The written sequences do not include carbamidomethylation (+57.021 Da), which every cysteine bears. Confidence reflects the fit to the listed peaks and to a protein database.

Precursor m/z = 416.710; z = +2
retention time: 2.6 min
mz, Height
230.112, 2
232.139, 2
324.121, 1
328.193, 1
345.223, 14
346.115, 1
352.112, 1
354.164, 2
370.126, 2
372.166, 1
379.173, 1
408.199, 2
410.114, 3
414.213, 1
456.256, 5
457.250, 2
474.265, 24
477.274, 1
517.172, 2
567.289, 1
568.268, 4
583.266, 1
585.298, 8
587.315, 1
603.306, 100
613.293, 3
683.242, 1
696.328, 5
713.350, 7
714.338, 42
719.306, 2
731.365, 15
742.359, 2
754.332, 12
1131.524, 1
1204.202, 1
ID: TQEELGR
Confidence: very high
Neutral mass: 831.405 Da
Residues whose order the peaks leave open: G6-R7
Peak labels: y2 (232.139), y3 (345.223), y4 (474.265), y5 (603.306), y6 (731.365), b2 (230.112), y3-NH3 (328.193), y4-H2O (456.256), y5-H2O (585.298), y6-H2O (713.350), y6-NH3 (714.338), b5-H2O (583.266), precursor-NH3²⁺ (408.199)

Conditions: enzyme=trypsin. Analysis was carried out on timsTOF Pro.